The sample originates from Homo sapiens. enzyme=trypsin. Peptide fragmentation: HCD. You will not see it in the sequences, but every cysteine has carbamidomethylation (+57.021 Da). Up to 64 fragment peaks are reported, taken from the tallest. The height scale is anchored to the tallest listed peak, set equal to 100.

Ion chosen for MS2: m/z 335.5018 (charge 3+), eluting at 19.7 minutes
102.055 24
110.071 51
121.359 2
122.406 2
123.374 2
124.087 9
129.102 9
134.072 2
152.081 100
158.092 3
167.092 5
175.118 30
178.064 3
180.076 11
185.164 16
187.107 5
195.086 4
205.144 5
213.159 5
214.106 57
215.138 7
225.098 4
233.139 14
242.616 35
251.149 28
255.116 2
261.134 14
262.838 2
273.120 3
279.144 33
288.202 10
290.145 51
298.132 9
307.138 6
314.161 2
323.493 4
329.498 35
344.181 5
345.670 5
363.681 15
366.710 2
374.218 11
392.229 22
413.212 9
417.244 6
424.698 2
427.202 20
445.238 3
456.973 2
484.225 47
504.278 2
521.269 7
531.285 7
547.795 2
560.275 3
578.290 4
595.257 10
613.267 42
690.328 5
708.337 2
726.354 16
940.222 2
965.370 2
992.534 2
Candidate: (ac)-HVLEGHDR 99%
Modified residues: acetylation on the N-terminus | Molecular formula: C42H65N15O14 | Monoisotopic mass: 1003.4835 Da | Taxon: Homo sapiens
Annotated peaks: 152.081 = a1, 214.106 = y3^2+, 110.071 = Imm-H, 290.145 = y2, 484.225 = y4, 613.267 = y5, 329.498 = p-18^3+, 242.616 = y4^2+, 279.144 = b2, 175.118 = y1, 251.149 = a2, 102.055 = Imm-E, 392.229 = b3, 427.202 = y3, 726.354 = y6, 185.164 = internal VL-28, 363.681 = y6^2+, 261.134 = b2-18, 180.076 = b1, 374.218 = b3-18, 595.257 = y5-18, 413.212 = y7^2+, 298.132 = y5-18^2+, 521.269 = b4, 307.138 = y5^2+, 213.159 = internal VL, 167.092 = internal GH-28, 195.086 = internal GH, 578.290 = b5, 560.275 = b5-18, 273.120 = y2-17, 158.092 = y1-17, 708.337 = y6-18